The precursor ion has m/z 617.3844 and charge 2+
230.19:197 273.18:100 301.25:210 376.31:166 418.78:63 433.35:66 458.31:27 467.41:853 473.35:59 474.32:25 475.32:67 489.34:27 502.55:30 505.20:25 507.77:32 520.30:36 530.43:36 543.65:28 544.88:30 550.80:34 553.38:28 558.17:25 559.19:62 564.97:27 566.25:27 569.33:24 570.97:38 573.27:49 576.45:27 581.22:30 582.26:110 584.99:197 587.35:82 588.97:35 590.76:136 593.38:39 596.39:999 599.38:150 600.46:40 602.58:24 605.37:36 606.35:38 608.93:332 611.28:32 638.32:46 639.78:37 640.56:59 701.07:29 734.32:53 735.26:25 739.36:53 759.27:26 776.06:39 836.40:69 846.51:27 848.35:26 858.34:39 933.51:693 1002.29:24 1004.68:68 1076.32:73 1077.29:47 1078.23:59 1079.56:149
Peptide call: (+229.16)-APPTYVK(+229.16) 99%
Molecular formula: C53[13C]8H98N10[15N]2O14 | Matched intensity: 52% | Backbone bonds with an ion: 6 of 6 | Taxon: Homo sapiens | Measured neutral mass: 1232.754 Da
Identified fragments: 273.18 [a1], 301.25 [b1], 376.31 [y1], 467.41 [a3 or y6++], 475.32 [y2], 596.39 [b4], 638.32 [y3], 739.36 [y4], 759.27 [b5], 836.40 [y5], 858.34 [b6], 933.51 [y6]

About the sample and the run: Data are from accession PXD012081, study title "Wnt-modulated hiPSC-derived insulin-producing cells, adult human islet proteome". Source organism: Homo sapiens. Conditions of this sample: run type: fraction series; material: hiPSC-derived pancreatic endocrine cells and adult pancreatic islets (mixed in TMT pool); extract: basic pH reversed-phase peptide fraction. Digestion was done with trypsin. Run on Orbitrap Fusion, fragmented with CID. The fragment scans are low resolution (about ±0.5 m/z).